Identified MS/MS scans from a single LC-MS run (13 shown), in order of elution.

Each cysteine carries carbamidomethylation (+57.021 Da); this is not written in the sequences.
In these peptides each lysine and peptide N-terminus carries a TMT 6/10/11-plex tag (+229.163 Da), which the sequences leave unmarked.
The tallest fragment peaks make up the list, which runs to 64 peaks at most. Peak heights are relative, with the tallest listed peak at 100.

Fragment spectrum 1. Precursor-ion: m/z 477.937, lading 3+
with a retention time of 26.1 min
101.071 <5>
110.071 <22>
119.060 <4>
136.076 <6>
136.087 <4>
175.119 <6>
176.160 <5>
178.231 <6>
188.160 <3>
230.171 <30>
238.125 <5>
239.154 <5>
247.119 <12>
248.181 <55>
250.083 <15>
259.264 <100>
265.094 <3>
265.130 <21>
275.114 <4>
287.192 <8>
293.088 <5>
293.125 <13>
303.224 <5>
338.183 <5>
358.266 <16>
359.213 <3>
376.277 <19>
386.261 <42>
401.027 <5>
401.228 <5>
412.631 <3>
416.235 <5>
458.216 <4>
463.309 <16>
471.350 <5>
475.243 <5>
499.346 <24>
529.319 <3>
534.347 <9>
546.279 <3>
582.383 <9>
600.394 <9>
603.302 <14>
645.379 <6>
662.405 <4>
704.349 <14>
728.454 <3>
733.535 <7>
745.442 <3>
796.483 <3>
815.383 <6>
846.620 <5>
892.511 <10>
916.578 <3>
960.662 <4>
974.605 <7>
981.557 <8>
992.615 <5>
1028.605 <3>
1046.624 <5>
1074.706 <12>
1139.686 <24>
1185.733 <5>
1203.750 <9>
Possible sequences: {"GVITQTGAHYR": "99%"}
Formula: C60[13C]4H103N18[15N]O18
Calculated monoisotopic mass: 1430.7833 Da
Organism: Bacillus subtilis
Fragment annotation: 175.119 is y(1) +R; 338.183 is y(2) +Y; 475.243 is y(3) +H; 238.125 is y(3) 2+; 546.279 is y(4) +A; 603.302 is y(5) +G; 704.349 is y(6) +T; 287.192 is b(1) +G; 386.261 is b(2) +V; 499.346 is b(3) +I; 600.394 is b(4) +T; 728.454 is b(5) +Q; 458.216 is y(3)-NH3; 265.130 is y(4)-NH3 2+; 815.383 is y(7)-NH3; 582.383 is b(4)-H2O; 358.266 is a(2); 471.350 is a(3); 101.071 is immonium Q; 110.071 is immonium H; 136.076 is immonium Y; 230.171 is tag ion

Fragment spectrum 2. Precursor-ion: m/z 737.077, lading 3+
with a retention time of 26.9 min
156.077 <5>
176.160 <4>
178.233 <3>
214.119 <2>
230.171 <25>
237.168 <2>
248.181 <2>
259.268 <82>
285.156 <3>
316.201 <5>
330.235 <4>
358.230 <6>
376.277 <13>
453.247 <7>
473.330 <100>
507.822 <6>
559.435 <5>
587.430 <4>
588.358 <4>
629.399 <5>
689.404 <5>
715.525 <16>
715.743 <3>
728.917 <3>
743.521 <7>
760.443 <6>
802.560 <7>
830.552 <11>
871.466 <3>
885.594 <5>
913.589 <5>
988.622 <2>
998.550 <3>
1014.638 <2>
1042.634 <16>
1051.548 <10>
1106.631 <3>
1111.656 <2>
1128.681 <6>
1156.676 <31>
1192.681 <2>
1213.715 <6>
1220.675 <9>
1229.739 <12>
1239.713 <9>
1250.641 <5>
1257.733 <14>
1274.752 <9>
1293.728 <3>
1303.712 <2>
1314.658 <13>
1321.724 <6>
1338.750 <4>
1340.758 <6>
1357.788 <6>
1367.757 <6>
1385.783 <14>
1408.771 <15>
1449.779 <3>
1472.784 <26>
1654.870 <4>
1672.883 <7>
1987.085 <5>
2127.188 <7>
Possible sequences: {"KGVSM[Oxidation]ENTQATDPK": "99%"}
Formula: C85[13C]12H164N21[15N]3O31S
Calculated monoisotopic mass: 2208.2029 Da
Organism: Bacillus subtilis
Fragment annotation: 376.277 is y(1) +K; 473.330 is y(2) +P; 237.168 is y(2) 2+; 588.358 is y(3) +D; 689.404 is y(4) +T; 760.443 is y(5) +A; 587.430 is b(1) +K; 743.521 is b(3) +GV; 830.552 is b(4) +S; 1106.631 is b(6) +M[Oxidation]E; 1220.675 is b(7) +N; 1321.724 is b(8) +T; 1449.779 is b(9) +Q; 913.589 is b(5)-CH4SO; 1042.634 is b(6)-CH4SO; 1156.676 is b(7)-CH4SO; 1303.712 is b(8)-H2O; 1385.783 is b(9)-CH4SO; 559.435 is a(1); 715.525 is a(3); 802.560 is a(4); 1192.681 is a(7); 1293.728 is a(8); 715.743 is prec-CH4SO 3+; 230.171 is tag ion

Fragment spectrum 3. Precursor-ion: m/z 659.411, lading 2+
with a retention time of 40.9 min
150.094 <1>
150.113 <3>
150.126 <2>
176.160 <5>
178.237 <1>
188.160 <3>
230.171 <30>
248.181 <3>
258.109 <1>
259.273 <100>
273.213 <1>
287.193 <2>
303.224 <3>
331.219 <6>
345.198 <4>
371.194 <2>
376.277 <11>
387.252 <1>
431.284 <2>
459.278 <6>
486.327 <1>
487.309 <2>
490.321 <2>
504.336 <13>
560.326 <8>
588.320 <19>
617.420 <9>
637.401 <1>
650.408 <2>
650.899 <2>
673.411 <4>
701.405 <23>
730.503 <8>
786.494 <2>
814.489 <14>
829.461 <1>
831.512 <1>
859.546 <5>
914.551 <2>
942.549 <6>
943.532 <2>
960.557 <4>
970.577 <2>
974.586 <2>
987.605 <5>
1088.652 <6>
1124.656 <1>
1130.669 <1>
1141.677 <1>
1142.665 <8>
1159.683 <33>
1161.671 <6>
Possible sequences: {"TQELIQK": "99%"}
Formula: C53[13C]8H106N12[15N]2O17
Calculated monoisotopic mass: 1316.8069 Da
Organism: Bacillus subtilis
Fragment annotation: 376.277 is y(1) +K; 504.336 is y(2) +Q; 617.420 is y(3) +I; 730.503 is y(4) +L; 859.546 is y(5) +E; 987.605 is y(6) +Q; 331.219 is b(1) +T; 459.278 is b(2) +Q; 588.320 is b(3) +E; 701.405 is b(4) +L; 814.489 is b(5) +I; 942.549 is b(6) +Q; 486.327 is y(2)-H2O; 487.309 is y(2)-NH3; 970.577 is y(6)-NH3; 303.224 is a(1); 431.284 is a(2); 560.326 is a(3); 673.411 is a(4); 786.494 is a(5); 914.551 is a(6); 650.408 is prec-H2O 2+; 650.899 is prec-NH3 2+; 371.194 is int. QEL; 230.171 is tag ion

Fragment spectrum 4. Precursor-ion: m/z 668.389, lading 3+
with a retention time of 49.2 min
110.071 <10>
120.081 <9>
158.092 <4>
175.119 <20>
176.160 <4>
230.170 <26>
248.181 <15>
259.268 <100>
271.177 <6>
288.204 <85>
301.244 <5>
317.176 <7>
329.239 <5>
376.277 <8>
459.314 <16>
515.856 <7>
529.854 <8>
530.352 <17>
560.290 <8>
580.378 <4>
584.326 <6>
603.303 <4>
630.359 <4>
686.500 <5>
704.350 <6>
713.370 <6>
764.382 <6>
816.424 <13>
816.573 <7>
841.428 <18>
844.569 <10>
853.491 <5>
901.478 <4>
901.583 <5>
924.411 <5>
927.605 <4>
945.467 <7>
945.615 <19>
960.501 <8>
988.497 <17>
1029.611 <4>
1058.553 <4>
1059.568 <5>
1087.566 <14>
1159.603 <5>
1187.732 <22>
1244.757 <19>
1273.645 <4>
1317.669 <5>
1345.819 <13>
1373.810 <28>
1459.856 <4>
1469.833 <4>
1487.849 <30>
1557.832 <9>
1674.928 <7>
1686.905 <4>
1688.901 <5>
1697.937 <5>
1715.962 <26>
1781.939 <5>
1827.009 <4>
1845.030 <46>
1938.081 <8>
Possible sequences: {"VKGTTLEGENIDIR": "99%"}
Formula: C81[13C]8H153N21[15N]2O28
Calculated monoisotopic mass: 2002.1464 Da
Organism: Bacillus subtilis
Fragment annotation: 175.119 is y(1) +R; 288.204 is y(2) +I; 630.359 is y(5) +NID; 816.424 is y(7) +GE; 945.467 is y(8) +E; 1058.553 is y(9) +L; 1159.603 is y(10) +T; 1317.669 is y(12) +GT; 1674.928 is y(13) +K; 329.239 is b(1) +V; 686.500 is b(2) +K; 844.569 is b(4) +GT; 945.615 is b(5) +T; 529.854 is b(6) 2+ +L; 1244.757 is b(8) +EG; 1373.810 is b(9) +E; 1487.849 is b(10) +N; 1715.962 is b(12) +ID; 158.092 is y(1)-NH3; 271.177 is y(2)-NH3; 927.605 is b(5)-H2O; 1469.833 is b(10)-H2O; 301.244 is a(1); 816.573 is a(4); 1345.819 is a(9); 1459.856 is a(10); 230.170 is tag ion
Likely interfering peptide: SENFGCLM[Oxidation]ITHYQR [z=3] - 560.290 is b(3); 603.303 is y(4); 704.350 is y(5); 764.382 is b(5); 924.411 is b(6)

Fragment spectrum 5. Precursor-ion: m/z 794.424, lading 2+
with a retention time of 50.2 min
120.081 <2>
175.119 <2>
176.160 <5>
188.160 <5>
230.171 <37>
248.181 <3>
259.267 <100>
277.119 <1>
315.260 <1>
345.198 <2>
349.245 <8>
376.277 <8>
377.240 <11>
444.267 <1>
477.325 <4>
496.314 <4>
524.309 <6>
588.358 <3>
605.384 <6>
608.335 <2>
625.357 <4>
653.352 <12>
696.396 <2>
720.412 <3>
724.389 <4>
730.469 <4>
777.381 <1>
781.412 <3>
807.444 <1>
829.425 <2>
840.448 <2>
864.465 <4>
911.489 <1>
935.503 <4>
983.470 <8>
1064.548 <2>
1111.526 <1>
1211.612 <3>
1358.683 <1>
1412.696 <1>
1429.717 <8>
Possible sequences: {"FFEAGSDQTK": "99%"}
Formula: C66[13C]8H112N14[15N]2O22
Calculated monoisotopic mass: 1586.8346 Da
Organism: Bacillus subtilis
Fragment annotation: 376.277 is y(1) +K; 477.325 is y(2) +T; 605.384 is y(3) +Q; 720.412 is y(4) +D; 807.444 is y(5) +S; 864.465 is y(6) +G; 935.503 is y(7) +A; 1064.548 is y(8) +E; 1211.612 is y(9) +F; 377.240 is b(1) +F; 524.309 is b(2) +F; 653.352 is b(3) +E; 724.389 is b(4) +A; 781.412 is b(5) +G; 983.470 is b(7) +SD; 1111.526 is b(8) +Q; 588.358 is y(3)-NH3; 349.245 is a(1); 496.314 is a(2); 625.357 is a(3); 696.396 is a(4); 120.081 is immonium F; 230.171 is tag ion

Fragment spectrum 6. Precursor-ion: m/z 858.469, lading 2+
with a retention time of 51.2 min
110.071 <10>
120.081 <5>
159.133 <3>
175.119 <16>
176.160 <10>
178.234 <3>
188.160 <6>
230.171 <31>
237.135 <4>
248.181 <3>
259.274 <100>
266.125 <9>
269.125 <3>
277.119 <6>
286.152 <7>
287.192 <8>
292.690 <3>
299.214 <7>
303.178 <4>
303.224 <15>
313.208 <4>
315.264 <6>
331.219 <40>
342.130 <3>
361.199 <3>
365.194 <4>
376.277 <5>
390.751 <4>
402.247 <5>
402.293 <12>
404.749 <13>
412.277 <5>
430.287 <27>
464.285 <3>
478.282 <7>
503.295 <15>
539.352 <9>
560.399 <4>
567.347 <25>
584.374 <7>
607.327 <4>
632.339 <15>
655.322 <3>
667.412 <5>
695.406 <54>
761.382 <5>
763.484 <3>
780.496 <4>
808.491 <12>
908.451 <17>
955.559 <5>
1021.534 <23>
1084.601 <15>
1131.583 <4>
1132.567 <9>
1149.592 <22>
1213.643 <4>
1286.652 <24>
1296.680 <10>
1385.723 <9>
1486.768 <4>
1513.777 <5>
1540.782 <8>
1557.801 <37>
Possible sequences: {"TVHQLFEETVQR": "99%"}
Formula: C73[13C]4H123N20[15N]O23
Calculated monoisotopic mass: 1714.9205 Da
Organism: Bacillus subtilis
Fragment annotation: 175.119 is y(1) +R; 303.178 is y(2) +Q; 402.247 is y(3) +V; 503.295 is y(4) +T; 632.339 is y(5) +E; 761.382 is y(6) +E; 908.451 is y(7) +F; 1021.534 is y(8) +L; 1149.592 is y(9) +Q; 1286.652 is y(10) +H; 1385.723 is y(11) +V; 331.219 is b(1) +T; 430.287 is b(2) +V; 567.347 is b(3) +H; 695.406 is b(4) +Q; 808.491 is b(5) +L; 955.559 is b(6) +F; 478.282 is b(6) 2+; 1084.601 is b(7) +E; 1213.643 is b(8) +E; 607.327 is b(8) 2+; 286.152 is y(2)-NH3; 1131.583 is y(9)-H2O; 1132.567 is y(9)-NH3; 412.277 is b(2)-H2O; 1296.680 is b(9)-H2O; 303.224 is a(1); 402.293 is a(2); 539.352 is a(3); 667.412 is a(4); 780.496 is a(5); 237.135 is int. VH; 266.125 is int. HQ; 277.119 is int. FE; 365.194 is int. VHQ; 110.071 is immonium H; 120.081 is immonium F; 230.171 is tag ion

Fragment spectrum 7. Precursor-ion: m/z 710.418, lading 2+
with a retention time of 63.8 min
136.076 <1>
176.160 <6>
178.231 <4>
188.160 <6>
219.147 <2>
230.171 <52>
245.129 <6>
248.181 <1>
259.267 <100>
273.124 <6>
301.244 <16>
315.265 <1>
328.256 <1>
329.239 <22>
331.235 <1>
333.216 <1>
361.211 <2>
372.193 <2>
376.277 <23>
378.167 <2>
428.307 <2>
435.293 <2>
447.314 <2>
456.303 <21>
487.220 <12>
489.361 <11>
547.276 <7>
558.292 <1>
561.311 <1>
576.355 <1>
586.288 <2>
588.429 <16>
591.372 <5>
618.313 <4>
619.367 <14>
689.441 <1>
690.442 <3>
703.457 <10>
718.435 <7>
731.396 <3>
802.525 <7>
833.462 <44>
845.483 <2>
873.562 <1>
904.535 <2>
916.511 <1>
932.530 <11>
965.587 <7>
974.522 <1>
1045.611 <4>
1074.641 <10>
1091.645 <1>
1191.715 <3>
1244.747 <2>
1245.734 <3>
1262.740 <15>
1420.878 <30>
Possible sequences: {"MADAILEAK": "90%"}
Formula: C57[13C]8H112N12[15N]2O18S
Calculated monoisotopic mass: 1418.8209 Da
Organism: Bacillus subtilis
Fragment annotation: 376.277 is y(1) +K; 447.314 is y(2) +A; 576.355 is y(3) +E; 689.441 is y(4) +L; 802.525 is y(5) +I; 873.562 is y(6) +A; 361.211 is b(1) +M; 547.276 is b(3) +AD; 618.313 is b(4) +A; 731.396 is b(5) +I; 333.216 is a(1); 230.171 is tag ion

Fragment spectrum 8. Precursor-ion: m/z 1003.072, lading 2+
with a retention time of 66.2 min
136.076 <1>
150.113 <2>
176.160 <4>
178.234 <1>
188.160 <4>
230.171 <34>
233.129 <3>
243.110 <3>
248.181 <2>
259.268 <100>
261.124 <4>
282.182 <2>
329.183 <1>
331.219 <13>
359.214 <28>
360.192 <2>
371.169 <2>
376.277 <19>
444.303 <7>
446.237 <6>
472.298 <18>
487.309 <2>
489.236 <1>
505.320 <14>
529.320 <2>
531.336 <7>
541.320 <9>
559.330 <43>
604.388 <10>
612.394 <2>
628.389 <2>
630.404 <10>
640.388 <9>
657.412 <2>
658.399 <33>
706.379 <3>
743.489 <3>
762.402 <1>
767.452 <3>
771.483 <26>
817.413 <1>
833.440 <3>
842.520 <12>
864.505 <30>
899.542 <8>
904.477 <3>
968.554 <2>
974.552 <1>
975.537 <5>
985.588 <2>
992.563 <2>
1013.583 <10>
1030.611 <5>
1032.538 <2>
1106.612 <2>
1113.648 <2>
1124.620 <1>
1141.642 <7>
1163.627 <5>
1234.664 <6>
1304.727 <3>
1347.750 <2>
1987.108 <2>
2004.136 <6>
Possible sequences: {"ELSVLAGNQPYVEK": "99%"}
Formula: C85[13C]8H151N19[15N]2O27
Calculated monoisotopic mass: 2004.1297 Da
Organism: Bacillus subtilis
Fragment annotation: 376.277 is y(1) +K; 505.320 is y(2) +E; 604.388 is y(3) +V; 767.452 is y(4) +Y; 864.505 is y(5) +P; 992.563 is y(6) +Q; 1106.612 is y(7) +N; 1163.627 is y(8) +G; 1234.664 is y(9) +A; 1347.750 is y(10) +L; 359.214 is b(1) +E; 472.298 is b(2) +L; 559.330 is b(3) +S; 658.399 is b(4) +V; 771.483 is b(5) +L; 842.520 is b(6) +A; 899.542 is b(7) +G; 1013.583 is b(8) +N; 1141.642 is b(9) +Q; 487.309 is y(2)-H2O; 974.552 is y(6)-H2O; 975.537 is y(6)-NH3; 541.320 is b(3)-H2O; 640.388 is b(4)-H2O; 1124.620 is b(9)-NH3; 331.219 is a(1); 444.303 is a(2); 531.336 is a(3); 630.404 is a(4); 743.489 is a(5); 985.588 is a(8); 1113.648 is a(9); 233.129 is int. PY-CO; 243.110 is int. NQ; 261.124 is int. PY; 360.192 is int. PYV; 371.169 is int. AGNQ; 489.236 is int. PYVE; 136.076 is immonium Y; 230.171 is tag ion

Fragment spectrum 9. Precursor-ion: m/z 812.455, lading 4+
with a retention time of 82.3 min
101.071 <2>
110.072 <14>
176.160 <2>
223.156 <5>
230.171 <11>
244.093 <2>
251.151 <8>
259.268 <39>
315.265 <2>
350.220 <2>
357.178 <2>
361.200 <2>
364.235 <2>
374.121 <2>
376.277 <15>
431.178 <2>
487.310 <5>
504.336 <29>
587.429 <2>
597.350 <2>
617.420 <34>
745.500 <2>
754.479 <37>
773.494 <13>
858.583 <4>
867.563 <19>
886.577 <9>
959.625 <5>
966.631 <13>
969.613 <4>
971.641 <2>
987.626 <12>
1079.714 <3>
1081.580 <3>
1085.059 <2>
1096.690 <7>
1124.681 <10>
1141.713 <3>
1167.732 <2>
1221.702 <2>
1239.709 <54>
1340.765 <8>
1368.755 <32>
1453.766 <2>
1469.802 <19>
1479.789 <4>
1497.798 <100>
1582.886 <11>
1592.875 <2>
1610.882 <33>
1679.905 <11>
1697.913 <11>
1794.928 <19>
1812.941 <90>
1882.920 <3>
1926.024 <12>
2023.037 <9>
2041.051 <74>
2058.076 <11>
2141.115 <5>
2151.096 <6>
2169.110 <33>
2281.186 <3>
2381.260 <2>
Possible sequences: {"KGELTHNEEISDLDQIVLHLQK": "90%"}
Formula: C135[13C]12H243N34[15N]3O44
Calculated monoisotopic mass: 3245.8228 Da
Fragment annotation: 376.277 is y(1) +K; 504.336 is y(2) +Q; 617.420 is y(3) +L; 754.479 is y(4) +H; 867.563 is y(5) +L; 966.631 is y(6) +V; 1079.714 is y(7) +I; 587.429 is b(1) +K; 773.494 is b(3) +GE; 886.577 is b(4) +L; 987.626 is b(5) +T; 1124.681 is b(6) +H; 487.310 is y(2)-NH3; 969.613 is b(5)-H2O; 1221.702 is b(7)-NH3; 1479.789 is b(9)-NH3; 1592.875 is b(10)-NH3; 1679.905 is b(11)-NH3; 1794.928 is b(12)-NH3; 2023.037 is b(14)-NH3; 2151.096 is b(15)-NH3; 745.500 is a(3); 858.583 is a(4); 959.625 is a(5); 1096.690 is a(6); 350.220 is int. VLH; 357.178 is int. LDQ; 364.235 is int. LHL; 431.178 is int. SDLD; 101.071 is immonium Q; 110.072 is immonium H; 230.171 is tag ion

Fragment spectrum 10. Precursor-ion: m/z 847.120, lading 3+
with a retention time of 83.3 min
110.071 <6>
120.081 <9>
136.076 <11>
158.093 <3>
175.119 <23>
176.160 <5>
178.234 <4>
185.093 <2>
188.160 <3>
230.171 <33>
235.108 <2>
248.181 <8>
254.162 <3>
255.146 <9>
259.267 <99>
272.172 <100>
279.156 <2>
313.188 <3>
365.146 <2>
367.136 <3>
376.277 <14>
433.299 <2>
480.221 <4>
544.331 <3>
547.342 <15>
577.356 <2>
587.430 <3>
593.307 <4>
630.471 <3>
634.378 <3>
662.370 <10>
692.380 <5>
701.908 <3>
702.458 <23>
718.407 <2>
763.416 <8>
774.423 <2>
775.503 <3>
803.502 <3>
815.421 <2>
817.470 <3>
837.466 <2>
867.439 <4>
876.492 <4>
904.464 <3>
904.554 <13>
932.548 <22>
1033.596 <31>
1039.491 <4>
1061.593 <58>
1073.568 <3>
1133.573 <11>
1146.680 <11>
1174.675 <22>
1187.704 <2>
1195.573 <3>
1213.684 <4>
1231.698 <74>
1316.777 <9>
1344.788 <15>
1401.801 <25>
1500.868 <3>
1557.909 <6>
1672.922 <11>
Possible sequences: {"KDTEELGIGVGDFVSFDPR": "99%"}
Formula: C108[13C]8H181N25[15N]2O36
Calculated monoisotopic mass: 2538.3372 Da
Organism: Bacillus subtilis
Fragment annotation: 175.119 is y(1) +R; 272.172 is y(2) +P; 867.439 is y(7); 1039.491 is y(9) +GD; 1195.573 is y(11) +GV; 587.430 is b(1) +K; 702.458 is b(2) +D; 803.502 is b(3) +T; 932.548 is b(4) +E; 1061.593 is b(5) +E; 1174.675 is b(6) +L; 1231.698 is b(7) +G; 1344.788 is b(8) +I; 1401.801 is b(9) +G; 1500.868 is b(10) +V; 1557.909 is b(11) +G; 1672.922 is b(12) +D; 158.093 is y(1)-NH3; 254.162 is y(2)-H2O; 255.146 is y(2)-NH3; 1213.684 is b(7)-H2O; 775.503 is a(3); 904.554 is a(4); 1033.596 is a(5); 1146.680 is a(6); 235.108 is int. SF; 120.081 is immonium F; 230.171 is tag ion

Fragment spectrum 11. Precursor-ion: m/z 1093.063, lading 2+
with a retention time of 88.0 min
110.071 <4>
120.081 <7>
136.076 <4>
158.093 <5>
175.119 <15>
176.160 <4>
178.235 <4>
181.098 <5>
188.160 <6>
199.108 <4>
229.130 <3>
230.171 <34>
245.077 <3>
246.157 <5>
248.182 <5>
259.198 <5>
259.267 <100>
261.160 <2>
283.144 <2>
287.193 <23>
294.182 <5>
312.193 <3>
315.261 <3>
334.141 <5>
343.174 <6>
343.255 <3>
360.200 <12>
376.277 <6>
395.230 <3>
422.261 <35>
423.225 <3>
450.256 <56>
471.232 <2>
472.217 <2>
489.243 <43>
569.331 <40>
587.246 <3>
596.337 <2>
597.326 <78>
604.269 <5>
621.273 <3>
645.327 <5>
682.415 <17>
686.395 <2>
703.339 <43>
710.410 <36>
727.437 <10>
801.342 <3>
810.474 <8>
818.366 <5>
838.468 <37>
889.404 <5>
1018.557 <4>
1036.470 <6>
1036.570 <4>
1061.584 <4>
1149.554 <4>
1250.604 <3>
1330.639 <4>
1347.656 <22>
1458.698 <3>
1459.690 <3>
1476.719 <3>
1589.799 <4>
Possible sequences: {"GYFIQPTIFADVDENAR": "99%"}
Formula: C97[13C]4H150N23[15N]O30
Calculated monoisotopic mass: 2184.1054 Da
Organism: Bacillus subtilis
Fragment annotation: 175.119 is y(1) +R; 246.157 is y(2) +A; 360.200 is y(3) +N; 489.243 is y(4) +E; 604.269 is y(5) +D; 703.339 is y(6) +V; 818.366 is y(7) +D; 889.404 is y(8) +A; 1036.470 is y(9) +F; 1149.554 is y(10) +I; 1250.604 is y(11) +T; 1347.656 is y(12) +P; 287.193 is b(1) +G; 450.256 is b(2) +Y; 597.326 is b(3) +F; 710.410 is b(4) +I; 838.468 is b(5) +Q; 1036.570 is b(7) +PT; 158.093 is y(1)-NH3; 229.130 is y(2)-NH3; 343.174 is y(3)-NH3; 471.232 is y(4)-H2O; 472.217 is y(4)-NH3; 587.246 is y(5)-NH3; 801.342 is y(7)-NH3; 1330.639 is y(12)-NH3; 1458.698 is y(13)-NH3; 1018.557 is b(7)-H2O; 259.198 is a(1); 422.261 is a(2); 569.331 is a(3); 682.415 is a(4); 810.474 is a(5); 181.098 is int. PT-H2O; 199.108 is int. PT; 245.077 is int. DE; 261.160 is int. FI; 294.182 is int. PTI-H2O; 312.193 is int. PTI; 334.141 is int. FAD; 645.327 is int. PTIFAD; 120.081 is immonium F; 136.076 is immonium Y; 230.171 is tag ion; 1459.690 is y(13)-NH3 isotope

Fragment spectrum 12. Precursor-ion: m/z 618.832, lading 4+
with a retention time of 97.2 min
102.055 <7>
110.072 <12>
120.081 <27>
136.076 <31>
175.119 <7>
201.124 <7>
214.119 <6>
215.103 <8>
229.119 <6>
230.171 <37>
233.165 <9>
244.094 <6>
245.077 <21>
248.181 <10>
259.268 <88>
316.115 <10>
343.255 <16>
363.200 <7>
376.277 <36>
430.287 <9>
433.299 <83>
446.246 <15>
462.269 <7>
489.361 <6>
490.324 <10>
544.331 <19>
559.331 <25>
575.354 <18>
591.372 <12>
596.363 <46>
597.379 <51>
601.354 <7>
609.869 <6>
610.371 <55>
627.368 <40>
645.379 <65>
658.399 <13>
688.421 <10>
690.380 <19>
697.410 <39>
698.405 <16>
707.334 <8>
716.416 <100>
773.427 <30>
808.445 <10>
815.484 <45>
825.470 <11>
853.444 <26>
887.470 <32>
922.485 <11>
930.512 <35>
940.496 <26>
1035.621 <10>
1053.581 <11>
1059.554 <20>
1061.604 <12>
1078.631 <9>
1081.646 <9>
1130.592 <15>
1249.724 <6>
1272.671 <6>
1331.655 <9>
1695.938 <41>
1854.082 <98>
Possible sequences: {"ISNTAVDEAAAFIDQTYGK": "99%"}
Formula: C104[13C]8H176N24[15N]2O36
Calculated monoisotopic mass: 2471.2950 Da
Organism: Bacillus subtilis
Fragment annotation: 376.277 is y(1) +K; 433.299 is y(2) +G; 596.363 is y(3) +Y; 697.410 is y(4) +T; 825.470 is y(5) +Q; 940.496 is y(6) +D; 1053.581 is y(7) +I; 343.255 is b(1) +I; 430.287 is b(2) +S; 544.331 is b(3) +N; 645.379 is b(4) +T; 716.416 is b(5) +A; 815.484 is b(6) +V; 930.512 is b(7) +D; 1059.554 is b(8) +E; 1130.592 is b(9) +A; 1272.671 is b(11) +AA; 808.445 is y(5)-NH3; 922.485 is y(6)-H2O; 627.368 is b(4)-H2O; 698.405 is b(5)-H2O; 688.421 is a(5); 201.124 is int. ID-CO; 214.119 is int. AAA; 215.103 is int. VD; 229.119 is int. ID; 244.094 is int. DQ; 245.077 is int. DE; 316.115 is int. DEA; 102.055 is immonium E; 120.081 is immonium F; 136.076 is immonium Y; 230.171 is tag ion

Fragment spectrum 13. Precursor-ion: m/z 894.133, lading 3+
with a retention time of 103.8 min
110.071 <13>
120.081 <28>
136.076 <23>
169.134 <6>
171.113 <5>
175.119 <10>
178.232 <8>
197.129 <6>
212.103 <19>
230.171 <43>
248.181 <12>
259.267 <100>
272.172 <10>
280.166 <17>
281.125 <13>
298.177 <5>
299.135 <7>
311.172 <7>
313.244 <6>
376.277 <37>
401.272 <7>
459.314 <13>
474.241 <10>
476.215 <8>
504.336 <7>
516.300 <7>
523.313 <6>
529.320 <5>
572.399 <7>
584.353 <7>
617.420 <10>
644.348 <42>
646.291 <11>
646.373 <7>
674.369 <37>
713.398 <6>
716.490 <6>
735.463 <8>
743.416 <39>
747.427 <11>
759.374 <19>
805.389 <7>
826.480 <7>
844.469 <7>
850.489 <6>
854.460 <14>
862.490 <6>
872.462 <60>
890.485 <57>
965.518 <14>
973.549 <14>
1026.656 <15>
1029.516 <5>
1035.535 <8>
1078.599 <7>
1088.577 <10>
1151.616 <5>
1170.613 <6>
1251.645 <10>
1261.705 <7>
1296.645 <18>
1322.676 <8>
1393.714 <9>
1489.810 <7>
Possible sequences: {"EAVDVFPNSVAAYDFLEVNVPR": "99%"}
Formula: C120[13C]4H187N28[15N]O37
Calculated monoisotopic mass: 2679.3747 Da
Organism: Bacillus subtilis
Fragment annotation: 175.119 is y(1) +R; 272.172 is y(2) +P; 584.353 is y(5) +VNV; 713.398 is y(6) +E; 826.480 is y(7) +L; 973.549 is y(8) +F; 1088.577 is y(9) +D; 1251.645 is y(10) +Y; 1322.676 is y(11) +A; 1393.714 is y(12) +A; 529.320 is b(3) +EAV; 644.348 is b(4) +D; 743.416 is b(5) +V; 890.485 is b(6) +F; 1170.613 is b(9)-H2O; 862.490 is a(6); 281.125 is int. PNS-H2O; 299.135 is int. PNS; 311.172 is int. NVP; 120.081 is immonium F; 136.076 is immonium Y; 230.171 is tag ion

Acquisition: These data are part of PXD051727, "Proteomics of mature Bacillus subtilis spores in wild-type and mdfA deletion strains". Species sampled: Bacillus subtilis PY79. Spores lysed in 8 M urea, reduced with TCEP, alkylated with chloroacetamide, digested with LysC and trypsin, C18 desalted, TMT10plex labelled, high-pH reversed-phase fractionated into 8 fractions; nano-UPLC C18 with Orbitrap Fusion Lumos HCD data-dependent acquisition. Sample conditions: strain: PY79; material: mature spores; extract: high pH reversed-phase peptide fraction; fraction: 4. Protease used: trypsin.